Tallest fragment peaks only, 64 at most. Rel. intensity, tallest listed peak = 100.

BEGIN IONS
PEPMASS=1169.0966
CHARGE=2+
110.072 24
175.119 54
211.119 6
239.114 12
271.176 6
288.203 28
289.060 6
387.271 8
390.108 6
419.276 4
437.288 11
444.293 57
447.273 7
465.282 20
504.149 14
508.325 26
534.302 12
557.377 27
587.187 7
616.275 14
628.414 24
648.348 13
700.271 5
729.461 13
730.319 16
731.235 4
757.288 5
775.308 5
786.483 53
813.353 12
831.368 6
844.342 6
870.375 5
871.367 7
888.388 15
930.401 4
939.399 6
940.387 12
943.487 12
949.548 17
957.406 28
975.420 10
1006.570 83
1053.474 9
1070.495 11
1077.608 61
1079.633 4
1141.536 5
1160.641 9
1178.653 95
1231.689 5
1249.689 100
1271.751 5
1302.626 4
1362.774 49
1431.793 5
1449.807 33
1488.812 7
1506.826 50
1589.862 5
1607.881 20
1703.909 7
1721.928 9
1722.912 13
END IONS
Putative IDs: {"ILTHC(triox)NTGSLATAGYGTALGVIR": "90%"}
Elemental formula: C99H165N29O34S; Error: -0.3 ppm; Measured neutral mass: 2336.179 Da
Interpreted peaks: 1249.689: y13 | 1178.653: y12 | 1006.570: y10 | 1077.608: y11 | 444.293: y4 | 175.119: y1 | 786.483: y8 | 1506.826: y16 | 1362.774: y14 | 1449.807: y15 | 288.203: y2 | 957.406: b9-H2O | 557.377: y5 | 110.072: imm(H) | 628.414: y6 | 465.282: b4 | 1607.881: y17 | 949.548: y9 | 730.319: b6 | 888.388: b8 | 504.149: int. THC(triox)N | 616.275: b5 | 729.461: y7 | 813.353: b7-H2O | 239.114: int. TH | 437.288: a4 | 1070.495: b10-H2O | 975.420: b9 | 1160.641: y12-H2O | 1721.928: y18 | 387.271: y3 | 447.273: b4-H2O | 871.367: b8-NH3 | 1703.909: y18-H2O | 1488.812: y16-H2O | 831.368: b7 | 390.108: int. THC(triox) | 271.176: y2-NH3 | 289.060: int. HC(triox) | 211.119: int. TH-CO | 1589.862: y17-H2O | 1231.689: y13-H2O | 1431.793: y15-H2O | 1141.536: b11-H2O | 870.375: b8-H2O

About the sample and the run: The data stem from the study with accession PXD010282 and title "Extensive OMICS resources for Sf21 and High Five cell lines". Species in the dataset: Spodoptera frugiperda and Trichoplusia ni. The sample: strain: Sf21; material: cells; extract: tryptic peptides, high pH reversed-phase prefractionated; method: MaxQuant Andromeda peak list, HCD FTMS. The proteins had been digested by trypsin. Note that fragments of known charge are reported as if singly charged.